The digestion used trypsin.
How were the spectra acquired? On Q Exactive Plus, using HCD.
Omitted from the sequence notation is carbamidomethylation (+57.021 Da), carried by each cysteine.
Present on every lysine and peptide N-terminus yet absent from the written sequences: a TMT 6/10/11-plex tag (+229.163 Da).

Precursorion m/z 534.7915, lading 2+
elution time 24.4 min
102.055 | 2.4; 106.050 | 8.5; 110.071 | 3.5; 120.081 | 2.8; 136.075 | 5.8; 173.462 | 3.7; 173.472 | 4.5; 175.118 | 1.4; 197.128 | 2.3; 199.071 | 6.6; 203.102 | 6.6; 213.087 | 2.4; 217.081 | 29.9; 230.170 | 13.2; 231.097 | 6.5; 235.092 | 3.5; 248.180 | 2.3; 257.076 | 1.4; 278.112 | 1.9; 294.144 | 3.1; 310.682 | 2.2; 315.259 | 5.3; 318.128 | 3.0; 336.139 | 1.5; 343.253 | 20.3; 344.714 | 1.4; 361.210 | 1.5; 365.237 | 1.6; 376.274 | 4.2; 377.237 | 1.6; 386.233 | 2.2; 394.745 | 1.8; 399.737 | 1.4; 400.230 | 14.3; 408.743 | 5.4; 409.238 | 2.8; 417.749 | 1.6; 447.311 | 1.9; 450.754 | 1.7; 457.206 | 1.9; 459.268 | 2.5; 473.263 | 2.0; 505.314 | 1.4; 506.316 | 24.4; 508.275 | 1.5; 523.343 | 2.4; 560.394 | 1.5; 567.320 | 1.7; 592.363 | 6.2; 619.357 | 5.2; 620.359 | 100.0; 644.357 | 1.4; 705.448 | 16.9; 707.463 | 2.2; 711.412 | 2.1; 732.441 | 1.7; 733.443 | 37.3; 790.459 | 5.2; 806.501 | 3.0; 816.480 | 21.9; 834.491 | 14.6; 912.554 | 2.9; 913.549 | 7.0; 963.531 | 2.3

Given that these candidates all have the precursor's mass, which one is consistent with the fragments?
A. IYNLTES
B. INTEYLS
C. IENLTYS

Candidate A. Matches among the b and y ions: 9 for A, 3 for B and 3 for C.

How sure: very high
What each peak is: {"102.06": "imm E", "106.05": "y1", "136.08": "imm Y", "203.10": "int. TE-CO", "213.09": "int. TE-H2O", "217.08": "y2-H2O", "230.17": "cleaved tag", "231.10": "int. TE", "235.09": "y2", "278.11": "int. YN", "315.26": "a1", "318.13": "y3-H2O", "336.14": "y3", "343.25": "b1", "506.32": "b2", "592.36": "a3", "620.36": "b3", "705.45": "a4", "733.44": "b4", "806.50": "a5", "816.48": "b5-H2O", "834.49": "b5", "963.53": "b6"}